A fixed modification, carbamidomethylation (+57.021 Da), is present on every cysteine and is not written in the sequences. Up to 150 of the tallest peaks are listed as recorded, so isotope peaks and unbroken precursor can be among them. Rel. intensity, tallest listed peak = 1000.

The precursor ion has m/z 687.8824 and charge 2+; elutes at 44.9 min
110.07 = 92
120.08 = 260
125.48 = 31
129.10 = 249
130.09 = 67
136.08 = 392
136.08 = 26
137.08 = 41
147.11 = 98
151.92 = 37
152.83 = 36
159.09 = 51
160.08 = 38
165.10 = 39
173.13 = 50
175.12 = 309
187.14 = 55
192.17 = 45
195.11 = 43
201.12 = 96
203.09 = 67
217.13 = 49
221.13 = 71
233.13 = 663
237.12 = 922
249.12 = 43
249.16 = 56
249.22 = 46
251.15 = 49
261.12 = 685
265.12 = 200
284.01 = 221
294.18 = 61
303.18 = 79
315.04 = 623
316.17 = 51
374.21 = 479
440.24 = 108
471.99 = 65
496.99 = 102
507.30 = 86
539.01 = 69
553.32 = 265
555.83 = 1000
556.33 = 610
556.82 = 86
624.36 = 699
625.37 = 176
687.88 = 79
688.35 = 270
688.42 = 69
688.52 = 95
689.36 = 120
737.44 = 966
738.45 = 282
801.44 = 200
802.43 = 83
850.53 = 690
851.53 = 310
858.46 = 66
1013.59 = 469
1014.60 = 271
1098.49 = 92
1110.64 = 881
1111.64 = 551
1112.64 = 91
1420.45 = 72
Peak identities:
mz,ion
175.12,y(1) +R
303.18,y(2) +Q
440.24,y(3) +H
553.32,y(4) +I
624.36,y(5) +A
737.44,y(6) +L
850.53,y(7) +L
1013.59,y(8) +Y
507.30,y(8)^2
1110.64,y(9) +P
555.83,y(9)^2
265.12,b(2) +TY
237.12,a(2)
687.88,parent^2
233.13,YP-28 internal
251.15,IH internal
261.12,YP internal
374.21,PYL internal
110.07,H immonium
136.08,Y immonium
137.08,Y immonium 13C
556.33,y(9)^2 13C
556.82,y(9)^2 13C2
738.45,y(6) 13C
851.53,y(7) 13C
1014.60,y(8) 13C
1111.64,y(9) 13C
1112.64,y(9) 13C2
Call: TYPYLLAIHQR
P(correct): 99%
Also possible: none in contention
Mods: none
Formula: C65H99N17O16
Calculated mass: 1373.7456 Da
Mass error: +3.4 ppm
Intensity explained: 74%
Source protein: Zinc finger protein 785 (ZNF785, A8K8V0)
Organism: Homo sapiens
Neutral mass: 1373.750 Da
Order taken from the database: T1-Y2

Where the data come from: Origin (species): Homo sapiens. Frag. method: HCD.